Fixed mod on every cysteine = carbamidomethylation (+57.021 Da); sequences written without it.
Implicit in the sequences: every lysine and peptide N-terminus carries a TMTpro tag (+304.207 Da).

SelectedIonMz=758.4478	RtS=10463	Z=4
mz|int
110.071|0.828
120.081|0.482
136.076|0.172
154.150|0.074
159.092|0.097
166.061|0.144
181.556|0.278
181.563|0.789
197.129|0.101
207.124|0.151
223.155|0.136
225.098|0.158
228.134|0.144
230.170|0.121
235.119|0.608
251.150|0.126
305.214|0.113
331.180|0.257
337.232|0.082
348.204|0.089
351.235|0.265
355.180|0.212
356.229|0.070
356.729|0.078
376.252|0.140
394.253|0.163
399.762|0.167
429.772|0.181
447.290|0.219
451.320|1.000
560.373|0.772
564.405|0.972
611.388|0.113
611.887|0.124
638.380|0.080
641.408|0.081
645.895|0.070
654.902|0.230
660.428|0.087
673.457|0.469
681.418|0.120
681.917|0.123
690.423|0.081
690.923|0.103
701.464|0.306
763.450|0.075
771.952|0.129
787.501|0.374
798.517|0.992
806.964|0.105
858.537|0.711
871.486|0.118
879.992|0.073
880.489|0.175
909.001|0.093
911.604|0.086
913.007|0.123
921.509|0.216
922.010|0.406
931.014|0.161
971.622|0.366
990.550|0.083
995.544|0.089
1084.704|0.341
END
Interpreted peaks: 110.071 -> immonium H | 120.081 -> immonium F | 136.076 -> immonium Y | 207.124 -> int(PH-CO) | 223.155 -> int(LH-CO) | 225.098 -> int(HS) | 228.134 -> int(LN) | 235.119 -> int(PH) | 251.150 -> int(LH) | 305.214 -> tag ion | 348.204 -> int(LPH) | 351.235 -> y3++ | 376.252 -> b1 | 399.762 -> y4++ | 447.290 -> b2 | 451.320 -> y1 | 560.373 -> b3 | 564.405 -> y2 | 611.388 -> b9++ | 611.887 -> b9++ iso1 | 645.895 -> b10-H2O++ | 654.902 -> b10++ | 673.457 -> b4 | 681.418 -> b11-H2O++ | 681.917 -> b11-H2O++ iso1 | 690.423 -> b11++ | 690.923 -> b11++ iso1 | 701.464 -> y3 | 771.952 -> b12++ | 787.501 -> b5 | 798.517 -> y4 | 858.537 -> b6 | 879.992 -> b14++ | 911.604 -> y5 | 921.509 -> b15-H2O++ | 922.010 -> b15-H2O++ iso1 | 971.622 -> b7 | 995.544 -> b16-NH3++ | 1084.704 -> b8
Putative IDs:
1) AALLNAILHSAYSETFLLPHLK | very strong
Modifications: only the fixed ones | Formula: C130[13C]14H230N30[15N]4O36 | Matched intensity: 76% | Backbone bonds with an ion: 18 of 21 | Organism: Homo sapiens | Measured neutral mass: 3029.762 Da

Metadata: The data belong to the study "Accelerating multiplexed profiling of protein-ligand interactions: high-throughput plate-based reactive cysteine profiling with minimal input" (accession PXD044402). Taxon: Homo sapiens. Sample conditions: strain: HEK293T; material: cell lysate; extract: DBIA-labelled cysteine peptides, streptavidin enrichment. For digestion, trypsin was used. For these measurements the instrument was Orbitrap Eclipse and fragmentation was done by HCD.